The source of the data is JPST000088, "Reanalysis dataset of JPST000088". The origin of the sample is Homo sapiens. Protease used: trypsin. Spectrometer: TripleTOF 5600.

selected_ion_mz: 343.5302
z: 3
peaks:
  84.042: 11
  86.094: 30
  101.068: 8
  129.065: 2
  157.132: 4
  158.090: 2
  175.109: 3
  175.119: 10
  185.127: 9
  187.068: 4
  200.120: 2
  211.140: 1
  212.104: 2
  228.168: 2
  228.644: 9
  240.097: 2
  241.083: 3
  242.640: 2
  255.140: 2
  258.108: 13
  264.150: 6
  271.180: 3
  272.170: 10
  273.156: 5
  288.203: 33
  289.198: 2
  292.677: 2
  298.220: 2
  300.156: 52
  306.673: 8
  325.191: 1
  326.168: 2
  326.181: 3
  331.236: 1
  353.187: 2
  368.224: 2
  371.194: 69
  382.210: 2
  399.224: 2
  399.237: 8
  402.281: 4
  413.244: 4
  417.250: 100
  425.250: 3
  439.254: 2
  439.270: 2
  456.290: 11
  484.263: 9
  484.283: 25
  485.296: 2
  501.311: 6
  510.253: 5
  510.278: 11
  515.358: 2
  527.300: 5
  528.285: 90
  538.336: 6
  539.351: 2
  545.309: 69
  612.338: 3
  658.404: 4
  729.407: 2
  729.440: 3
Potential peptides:
* LADALQELR: 99%
Calculated monoisotopic mass: 1027.5662 Da
Cleavages seen: 7 of 8
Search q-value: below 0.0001
Protein match: Prelamin-A/C (LMNA, P02545)
Position in protein: 241-249
Protein's organism: Homo sapiens
Neutral mass: 1027.569 Da
Peaks accounted for: y3 at 417.250, y4-NH3 at 528.285, b4 at 371.194, y4 at 545.309, b3 at 300.156, y2 at 288.203, immonium L/I at 86.094, b5 at 484.283, internal-QE at 258.108, y1 at 175.119, b2 at 185.127, y3-H2O at 399.237, y4-H2O²⁺ at 264.150, y4²⁺ at 273.156, y4-H2O at 527.300, a2 at 157.132, y6 at 729.440, y2-NH3 at 271.180, b6 at 612.338, y3-H2O²⁺ at 200.120, b4-H2O at 353.187, internal-QE-H2O at 240.097, y1-NH3 at 158.090